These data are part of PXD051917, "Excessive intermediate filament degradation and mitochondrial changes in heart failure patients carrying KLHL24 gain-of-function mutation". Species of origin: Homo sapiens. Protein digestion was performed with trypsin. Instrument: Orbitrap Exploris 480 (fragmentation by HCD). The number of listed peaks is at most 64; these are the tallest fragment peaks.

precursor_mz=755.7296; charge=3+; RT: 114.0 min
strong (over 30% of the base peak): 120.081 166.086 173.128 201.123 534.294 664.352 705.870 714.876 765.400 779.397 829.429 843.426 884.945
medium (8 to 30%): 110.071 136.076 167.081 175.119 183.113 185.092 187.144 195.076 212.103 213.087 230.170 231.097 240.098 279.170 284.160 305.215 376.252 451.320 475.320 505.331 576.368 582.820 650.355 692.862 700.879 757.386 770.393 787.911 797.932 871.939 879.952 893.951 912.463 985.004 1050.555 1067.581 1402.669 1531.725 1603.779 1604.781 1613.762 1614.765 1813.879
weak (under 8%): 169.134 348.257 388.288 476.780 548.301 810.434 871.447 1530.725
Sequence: [TMTpro]-AVTGYRDPYTEQTISLF
Match probability: 99%
Chemical formula: C97[13C]7H158N22[15N]2O32 | Monoisotopic mass: 2264.1650 Da | Precursor error: +0.9 ppm | Matched intensity: 65% | Protein match: Plectin (PLEC, Q15149) | Taxon: Homo sapiens | Measured neutral mass: 2264.167 Da
Ions assigned:
m/z 120.081: imm(F)
m/z 136.076: imm(Y)
m/z 166.086: y1
m/z 173.128: int. VT-CO
m/z 183.113: int. VT-H2O
m/z 185.092: int. DP-CO
m/z 201.123: int. VT
m/z 213.087: int. DP
m/z 231.097: int. TE
m/z 279.170: y2
m/z 305.215: whole tag
m/z 348.257: a1
m/z 376.252: b1
m/z 475.320: b2
m/z 476.780: b6(2+)
m/z 534.294: b7(2+)
m/z 576.368: b3
m/z 582.820: b8(2+)
m/z 664.352: b9(2+)
m/z 705.870: b10-H2O(2+)
m/z 714.876: b10(2+)
m/z 770.393: b11-H2O(2+)
m/z 779.397: b11(2+)
m/z 843.426: b12(2+)
m/z 884.945: b13-H2O(2+)
m/z 893.951: b13(2+)
m/z 985.004: b15-H2O(2+)
m/z 1050.555: b16(2+)
m/z 1067.581: b7